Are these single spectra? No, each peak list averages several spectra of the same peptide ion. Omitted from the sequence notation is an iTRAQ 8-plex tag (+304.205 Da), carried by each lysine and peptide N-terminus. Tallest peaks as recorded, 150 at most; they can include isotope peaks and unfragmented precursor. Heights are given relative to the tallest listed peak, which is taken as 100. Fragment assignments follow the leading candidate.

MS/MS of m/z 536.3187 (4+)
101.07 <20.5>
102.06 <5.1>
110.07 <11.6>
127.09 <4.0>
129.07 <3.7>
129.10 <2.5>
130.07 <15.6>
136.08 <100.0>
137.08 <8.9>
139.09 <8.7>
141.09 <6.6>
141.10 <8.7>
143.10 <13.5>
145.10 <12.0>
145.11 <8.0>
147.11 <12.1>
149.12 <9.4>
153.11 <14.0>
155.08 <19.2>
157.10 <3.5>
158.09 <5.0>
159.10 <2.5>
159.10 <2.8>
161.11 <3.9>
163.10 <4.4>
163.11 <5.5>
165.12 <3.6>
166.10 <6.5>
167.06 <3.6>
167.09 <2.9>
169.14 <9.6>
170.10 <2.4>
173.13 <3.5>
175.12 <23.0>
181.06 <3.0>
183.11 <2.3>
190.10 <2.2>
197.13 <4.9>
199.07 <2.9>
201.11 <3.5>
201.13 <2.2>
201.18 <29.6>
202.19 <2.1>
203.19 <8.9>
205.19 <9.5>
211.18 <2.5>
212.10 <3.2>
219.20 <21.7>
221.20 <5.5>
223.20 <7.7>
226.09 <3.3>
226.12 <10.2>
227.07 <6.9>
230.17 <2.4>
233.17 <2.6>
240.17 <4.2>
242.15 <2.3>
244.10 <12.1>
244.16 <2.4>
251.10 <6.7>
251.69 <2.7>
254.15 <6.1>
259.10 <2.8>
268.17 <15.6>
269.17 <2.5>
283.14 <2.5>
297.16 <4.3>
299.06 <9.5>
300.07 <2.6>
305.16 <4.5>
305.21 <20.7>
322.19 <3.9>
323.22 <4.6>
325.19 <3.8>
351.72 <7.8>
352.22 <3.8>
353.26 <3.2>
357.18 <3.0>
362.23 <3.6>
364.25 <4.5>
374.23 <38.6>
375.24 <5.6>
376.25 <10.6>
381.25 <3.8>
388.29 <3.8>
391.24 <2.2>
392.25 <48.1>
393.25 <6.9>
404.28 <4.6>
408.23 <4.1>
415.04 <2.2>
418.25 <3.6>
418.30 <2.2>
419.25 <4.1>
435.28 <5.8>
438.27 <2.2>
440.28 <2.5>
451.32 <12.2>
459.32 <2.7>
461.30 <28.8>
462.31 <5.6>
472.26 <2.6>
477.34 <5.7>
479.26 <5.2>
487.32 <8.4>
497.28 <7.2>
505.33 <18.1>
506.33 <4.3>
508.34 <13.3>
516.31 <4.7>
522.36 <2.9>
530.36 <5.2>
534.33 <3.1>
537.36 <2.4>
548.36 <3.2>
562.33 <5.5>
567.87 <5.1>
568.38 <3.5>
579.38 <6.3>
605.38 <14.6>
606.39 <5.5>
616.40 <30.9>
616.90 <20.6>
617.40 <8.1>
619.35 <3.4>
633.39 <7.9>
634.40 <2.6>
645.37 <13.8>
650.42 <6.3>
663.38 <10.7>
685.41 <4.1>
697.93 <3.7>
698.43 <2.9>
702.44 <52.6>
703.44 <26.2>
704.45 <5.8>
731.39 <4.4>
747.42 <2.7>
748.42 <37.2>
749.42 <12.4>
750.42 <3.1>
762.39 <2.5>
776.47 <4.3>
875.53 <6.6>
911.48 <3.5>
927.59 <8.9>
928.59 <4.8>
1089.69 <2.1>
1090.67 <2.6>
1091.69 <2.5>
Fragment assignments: 175.12 y1 +R; 322.19 y2 +F; 435.28 y3 +L; 548.36 y4 +I; 605.38 y5 +G; 702.44 y6 +P; 351.72 y6^2+; 567.87 y7^2+ +K; 616.40 y8^2+ +P; 697.93 y9^2+ +Y; 392.25 b1 +S; 505.33 b2 +I; 633.39 b3 +Q; 748.42 b4 +D; 911.48 b5 +Y; 158.09 y1-17; 305.16 y2-17; 418.25 y3-17; 685.41 y6-17; 487.32 b2-18; 731.39 b4-17; 364.25 a1; 477.34 a2; 268.17 internal PGI; 357.18 internal IQD; 381.25 internal PGIL; 101.07 Imm-Q; 136.08 Imm-Y; 305.21 whole tag; 137.08 Imm-Y M+1; 269.17 internal PGI M+1; 352.22 y6^2+ M+1; 393.25 b1 M+1; 506.33 b2 M+1; 568.38 y7^2+ M+1; 606.39 y5 M+1; 616.90 y8^2+ M+1; 617.40 y8^2+ M+2; 634.40 b3 M+1; 698.43 y9^2+ M+1; 703.44 y6 M+1; 704.45 y6 M+2; 749.42 b4 M+1; 750.42 b4 M+2
First choice: SIQDYPKPGILFR
Reliability: very strong, 99%
Mods: only the fixed ones; Share of listed intensity explained: 46%; Cleavages seen: 12 of 12; Protein match: Adenine phosphoribosyltransferase (apt, P69503); Position in protein: 17-29; Organism: Escherichia coli; Residues the ladder does not order: none

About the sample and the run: Material from Escherichia coli was analysed. Precursors were fragmented using HCD.